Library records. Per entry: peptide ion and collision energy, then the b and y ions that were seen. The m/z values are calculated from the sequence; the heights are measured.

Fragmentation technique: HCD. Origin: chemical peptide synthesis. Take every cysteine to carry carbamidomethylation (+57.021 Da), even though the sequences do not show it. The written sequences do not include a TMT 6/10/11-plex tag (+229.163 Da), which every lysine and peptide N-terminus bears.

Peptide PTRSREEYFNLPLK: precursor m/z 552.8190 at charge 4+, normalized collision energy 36
292.690 (0.010) = b(3)++
293.710 (0.340) = y(3)++
350.252 (0.020) = y(4)++
362.535 (0.070) = b(7)+++
376.276 (0.660) = y(1)
414.256 (0.030) = b(5)++
416.889 (0.040) = b(8)+++
465.912 (0.100) = b(9)+++
478.777 (0.020) = b(6)++
489.360 (0.540) = y(2)
503.926 (0.980) = b(10)+++
541.621 (0.110) = b(11)+++
543.299 (0.090) = b(7)++
573.972 (0.020) = b(12)+++
586.413 (1.000) = y(3)
624.830 (0.060) = b(8)++
698.365 (0.110) = b(9)++
699.497 (0.020) = y(4)
755.386 (0.940) = b(10)++
811.928 (0.070) = b(11)++

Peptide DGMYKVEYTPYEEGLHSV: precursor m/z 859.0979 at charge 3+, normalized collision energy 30
205.118 (0.040) = y(2)
342.177 (0.530) = y(3)
345.197 (0.210) = b(1)
402.219 (0.010) = b(2)
455.261 (0.020) = y(4)
512.283 (0.070) = y(5)
527.294 (0.160) = b(5)++
533.259 (0.050) = b(3)
576.828 (0.190) = b(6)++
641.349 (0.440) = b(7)++
696.322 (0.040) = b(4)
722.881 (0.380) = b(8)++
770.368 (0.040) = y(7)
773.405 (0.970) = b(9)++
821.931 (0.040) = b(10)++
903.463 (0.270) = b(11)++
933.431 (0.020) = y(8)
967.984 (0.420) = b(12)++
1030.484 (0.090) = y(9)
1032.505 (0.350) = b(13)++
1053.580 (0.030) = b(5)
1061.016 (1.000) = b(14)++
1117.558 (0.550) = b(15)++
1152.649 (0.030) = b(6)
1281.691 (0.050) = b(7)
1444.755 (0.040) = b(8)
1545.802 (0.080) = b(9)

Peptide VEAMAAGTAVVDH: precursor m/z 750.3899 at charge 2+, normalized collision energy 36
156.077 (1.000) = y(1)
271.104 (0.700) = y(2)
329.239 (0.150) = b(1)
370.172 (0.260) = y(3)
458.281 (0.210) = b(2)
469.241 (0.070) = y(4)
529.318 (0.240) = b(3)
540.278 (0.040) = y(5)
660.359 (0.360) = b(4)
698.347 (0.020) = y(7)
731.396 (0.510) = b(5)
769.384 (0.020) = y(8)
802.433 (0.360) = b(6)
859.455 (0.260) = b(7)
960.502 (0.280) = b(8)
1031.539 (0.320) = b(9)
1130.608 (0.200) = b(10)
1229.676 (0.060) = b(11)
1344.703 (0.130) = b(12)

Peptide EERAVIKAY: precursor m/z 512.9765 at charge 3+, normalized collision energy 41
182.081 (0.235) = y(1)
253.118 (0.074) = y(2)
322.682 (0.383) = b(3)++
358.200 (0.123) = b(4)++
359.213 (0.358) = b(1)
407.735 (0.136) = b(5)++
464.277 (0.136) = b(6)++
488.255 (0.346) = b(2)
525.337 (0.123) = y(7)++
589.858 (0.284) = y(8)++
610.376 (1.000) = y(3)
644.357 (0.049) = b(3)
715.394 (0.037) = b(4)
723.460 (0.531) = y(4)
814.462 (0.123) = b(5)
822.529 (0.185) = y(5)
893.566 (0.222) = y(6)
927.546 (0.235) = b(6)

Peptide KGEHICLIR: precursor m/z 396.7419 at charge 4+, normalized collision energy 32
175.119 (0.220) = y(1)
281.163 (0.030) = y(4)++
288.203 (0.090) = y(2)
294.218 (0.010) = b(1)++
304.189 (0.130) = b(4)+++
322.728 (0.030) = b(2)++
337.705 (0.050) = y(5)++
341.883 (0.010) = b(5)+++
387.250 (0.880) = b(3)++
395.227 (0.040) = b(6)+++
401.287 (0.230) = y(3)
406.234 (0.030) = y(6)++
455.779 (1.000) = b(4)++
512.321 (0.090) = b(5)++
561.318 (0.740) = y(4)
592.337 (0.030) = b(6)++
674.402 (0.150) = y(5)
773.492 (0.040) = b(3)

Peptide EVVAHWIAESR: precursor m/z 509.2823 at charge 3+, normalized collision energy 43
175.119 (0.360) = y(1)
262.151 (0.770) = y(2)
359.213 (0.540) = b(1)
383.226 (0.170) = b(5)++
391.194 (0.070) = y(3)
449.730 (0.020) = y(7)++
458.281 (0.880) = b(2)
462.231 (0.360) = y(4)
476.266 (0.030) = b(6)++
557.350 (0.910) = b(3)
575.315 (0.450) = y(5)
628.387 (1.000) = b(4)
761.394 (0.300) = y(6)
765.446 (0.080) = b(5)
898.453 (0.020) = y(7)
969.490 (0.010) = y(8)

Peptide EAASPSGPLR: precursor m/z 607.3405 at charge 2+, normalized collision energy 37
175.119 (0.630) = y(1)
359.213 (0.520) = b(1)
385.256 (0.070) = y(3)
430.250 (0.320) = b(2)
442.277 (0.100) = y(4)
501.287 (0.500) = b(3)
529.309 (0.030) = y(5)
588.319 (1.000) = b(4)
626.362 (0.360) = y(6)
685.372 (0.020) = b(5)
713.394 (0.260) = y(7)
772.404 (0.330) = b(6)
784.431 (0.330) = y(8)
829.425 (0.910) = b(7)
855.468 (0.760) = y(9)
926.478 (0.040) = b(8)
1039.562 (0.260) = b(9)

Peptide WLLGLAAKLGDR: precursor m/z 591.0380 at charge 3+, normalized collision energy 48
175.119 (1.000) = y(1)
290.146 (0.030) = y(2)
347.167 (0.110) = y(3)
409.258 (0.030) = y(5)++
416.250 (0.780) = b(1)
444.777 (0.040) = y(6)++
460.251 (0.140) = y(4)
480.295 (0.050) = y(7)++
529.334 (0.560) = b(2)
536.837 (0.030) = y(8)++
565.348 (0.100) = y(9)++
621.890 (0.150) = y(10)++
642.418 (0.280) = b(3)
656.431 (0.080) = b(8)++
678.432 (0.150) = y(11)++
699.439 (0.520) = b(4)
741.484 (0.030) = b(10)++
798.997 (0.060) = b(11)++
812.523 (0.140) = b(5)
817.509 (0.040) = y(5)
883.560 (0.110) = b(6)
888.546 (0.060) = y(6)
954.597 (0.070) = b(7)
959.584 (0.090) = y(7)
1129.689 (0.170) = y(9)
1242.773 (0.100) = y(10)
1355.857 (0.050) = y(11)

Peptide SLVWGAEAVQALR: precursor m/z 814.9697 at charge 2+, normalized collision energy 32
175.119 (0.375) = y(1)
317.202 (0.375) = b(1)
430.286 (0.750) = b(2)
529.355 (1.000) = b(3)
657.404 (0.250) = y(6)
715.434 (0.375) = b(4)
772.456 (0.125) = b(5)
843.493 (0.125) = b(6)
914.505 (0.625) = y(9)
972.535 (0.250) = b(7)
1043.572 (0.250) = b(8)
1100.585 (1.000) = y(10)
1142.641 (0.125) = b(9)
1199.653 (0.375) = y(11)
1312.737 (0.250) = y(12)